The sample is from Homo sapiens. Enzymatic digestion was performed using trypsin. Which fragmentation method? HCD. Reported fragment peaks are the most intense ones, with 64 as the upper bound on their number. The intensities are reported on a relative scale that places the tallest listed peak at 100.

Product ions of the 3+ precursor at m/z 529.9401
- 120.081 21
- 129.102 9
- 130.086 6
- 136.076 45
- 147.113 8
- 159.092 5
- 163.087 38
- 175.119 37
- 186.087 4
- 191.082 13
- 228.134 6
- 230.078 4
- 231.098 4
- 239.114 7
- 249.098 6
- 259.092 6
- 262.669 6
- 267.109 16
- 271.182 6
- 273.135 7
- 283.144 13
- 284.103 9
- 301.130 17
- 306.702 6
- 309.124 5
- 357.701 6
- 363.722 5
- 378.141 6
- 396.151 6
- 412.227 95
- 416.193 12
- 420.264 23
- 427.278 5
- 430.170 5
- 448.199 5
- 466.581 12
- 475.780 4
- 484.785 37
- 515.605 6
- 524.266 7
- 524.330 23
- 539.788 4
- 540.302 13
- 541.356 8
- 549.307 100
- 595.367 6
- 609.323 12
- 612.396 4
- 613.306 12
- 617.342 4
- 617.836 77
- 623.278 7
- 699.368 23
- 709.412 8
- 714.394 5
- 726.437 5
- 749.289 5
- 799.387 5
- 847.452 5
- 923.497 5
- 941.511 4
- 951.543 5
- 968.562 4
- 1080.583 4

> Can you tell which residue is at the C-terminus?
It is arginine (R).

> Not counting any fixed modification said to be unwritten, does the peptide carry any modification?
Yes, the peptide has carbamylation on the N-terminus.

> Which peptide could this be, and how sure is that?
{"[Carbamyl]-FYHEELNAPIRR": "near certain, 99%"}

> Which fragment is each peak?
120.081 Imm-F, 136.076 Imm-Y, 163.087 a1, 175.119 y1, 186.087 int. NA, 191.082 b1, 228.134 int. LN, 231.098 int. EE-CO, 239.114 int. HE-CO, 249.098 int. HE-H2O, 259.092 int. EE, 262.669 y4-NH3(2+), 267.109 int. HE, 271.182 y4(2+), 273.135 int. YH-CO, 301.130 int. YH, 306.702 y5(2+), 363.722 y6(2+), 378.141 int. HEE-H2O, 396.151 int. HEE, 412.227 y10(3+), 420.264 y7(2+), 427.278 y3-NH3, 430.170 int. YHE, 466.581 y11(3+), 475.780 y8-H2O(2+), 484.785 y8(2+), 524.266 parent-NH3(3+), 524.330 y4-NH3, 540.302 y9-H2O(2+), 541.356 y4, 549.307 y9(2+), 595.367 y5-NH3, 609.323 y10-NH3(2+), 612.396 y5, 617.836 y10(2+), 699.368 y11(2+), 709.412 y6-NH3, 726.437 y6, 749.289 b5, 951.543 y8-NH3, 968.562 y8, 1080.583 y9-NH3